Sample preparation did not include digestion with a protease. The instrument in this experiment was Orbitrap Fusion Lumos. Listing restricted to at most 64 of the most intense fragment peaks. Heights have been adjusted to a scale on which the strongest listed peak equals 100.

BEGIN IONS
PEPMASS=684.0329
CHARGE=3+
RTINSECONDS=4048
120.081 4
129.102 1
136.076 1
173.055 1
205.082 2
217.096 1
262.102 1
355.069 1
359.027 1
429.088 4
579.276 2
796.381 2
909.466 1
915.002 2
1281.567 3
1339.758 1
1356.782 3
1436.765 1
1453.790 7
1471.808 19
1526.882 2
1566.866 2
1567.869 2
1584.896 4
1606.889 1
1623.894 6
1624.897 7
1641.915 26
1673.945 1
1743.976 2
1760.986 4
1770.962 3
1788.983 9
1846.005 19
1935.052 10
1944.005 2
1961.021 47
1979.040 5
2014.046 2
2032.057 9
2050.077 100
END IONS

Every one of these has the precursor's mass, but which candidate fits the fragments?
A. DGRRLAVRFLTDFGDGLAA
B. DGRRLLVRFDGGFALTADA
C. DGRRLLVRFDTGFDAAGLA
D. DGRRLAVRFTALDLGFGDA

D = DGRRLAVRFTALDLGFGDA.

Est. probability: 99%
Fragment matches: 120.081 immonium F; 173.055 b2; 205.082 y2; 262.102 y3; 579.276 y6; 1339.758 b12-NH3; 1356.782 b12; 1453.790 b13-H2O; 1471.808 b13; 1567.869 b14-NH3; 1584.896 b14; 1623.894 b15-H2O; 1624.897 b15-NH3; 1641.915 b15; 1760.986 a16; 1770.962 b16-H2O; 1788.983 b16; 1846.005 b17; 1935.052 y18; 1944.005 b18-NH3; 1961.021 b18; 2050.077 precursor